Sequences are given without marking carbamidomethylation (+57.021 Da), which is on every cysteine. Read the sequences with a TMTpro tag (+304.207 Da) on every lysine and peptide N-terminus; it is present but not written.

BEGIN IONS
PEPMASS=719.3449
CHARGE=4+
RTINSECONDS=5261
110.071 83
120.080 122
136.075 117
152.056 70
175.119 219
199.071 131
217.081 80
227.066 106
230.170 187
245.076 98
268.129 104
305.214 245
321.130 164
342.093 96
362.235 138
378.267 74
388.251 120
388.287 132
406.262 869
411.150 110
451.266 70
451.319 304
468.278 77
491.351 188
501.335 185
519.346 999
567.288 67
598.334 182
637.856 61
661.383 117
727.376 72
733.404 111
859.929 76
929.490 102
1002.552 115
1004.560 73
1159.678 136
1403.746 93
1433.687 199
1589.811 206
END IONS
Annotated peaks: 175.119: y1+, 451.266: y3+, 598.334: y4+, 727.376: y5+, 1159.678: y6+, 637.856: y7++, 1403.746: y8+, 1589.811: y10+, 859.929: y11++, 406.262: b1+, 519.346: b2+, 501.335: b2-H2O+, 929.490: b6-H3PO4+, 378.267: a1+, 491.351: a2+, 217.081: ED-CO internal, 227.066: ED-H2O internal, 245.076: ED internal, 120.080: immonium F, 136.075: immonium Y, 305.214: intact tag
Best match: TLPS(ph)EDEEGEEDKEFYLR
Chance of being right: 0.99
Molecular formula: C110[13C]14H191N24[15N]4O47P
Matched intensity: 64%
Cleavages seen: 11 of 17
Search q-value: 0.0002
Neutral mass: 2873.350 Da
Residues whose order the peaks leave open: P3-E7, G9-E10, Y16-L17

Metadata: Sampled organism(s): Mus musculus. Sample conditions: material: chondrocytes; extract: phosphopeptide enriched (Fe-NTA); fraction: 11. The proteins had been digested by trypsin. Data were collected on Orbitrap Fusion Lumos.